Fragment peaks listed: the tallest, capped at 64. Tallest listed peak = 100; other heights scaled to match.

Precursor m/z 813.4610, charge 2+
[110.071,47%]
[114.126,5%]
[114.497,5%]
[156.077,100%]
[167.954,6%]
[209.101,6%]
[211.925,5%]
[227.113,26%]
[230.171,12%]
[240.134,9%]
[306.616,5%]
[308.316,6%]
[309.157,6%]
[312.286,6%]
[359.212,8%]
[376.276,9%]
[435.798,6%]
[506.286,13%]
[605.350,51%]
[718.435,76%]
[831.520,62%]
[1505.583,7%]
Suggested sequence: (+229.16)-EFVLLPAASELAH - very high
Formula: C73[13C]4H121N16[15N]O21; Theoretical neutral mass: 1624.9027 Da; Intensity explained: 86%; Cleavages seen: 7 of 12; Protein match: Serine/threonine-protein kinase D2 (PRKD2, Q9BZL6); Location: 56-68; Neutral mass: 1624.907 Da; Stretches of unproven order: P6-L11
Labelled peaks:
- immonium H, 110.071
- y1, 156.077
- y2-18, 209.101
- y2, 227.113
- intact tag, 230.171
- internal PAA, 240.134
- b1, 359.212
- b2, 506.286
- b3, 605.350
- b4, 718.435
- b5, 831.520

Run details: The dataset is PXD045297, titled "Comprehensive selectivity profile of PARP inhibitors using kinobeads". The sample was sourced from Homo sapiens. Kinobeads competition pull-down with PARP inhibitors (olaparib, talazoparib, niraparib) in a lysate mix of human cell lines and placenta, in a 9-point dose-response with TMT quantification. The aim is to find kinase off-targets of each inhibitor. Sample details: material: lysate mix of HEK293, K-562, HepG2 cells and placenta; method: kinobeads pull-down, TMT labelled. Enzymatic digestion was performed using trypsin.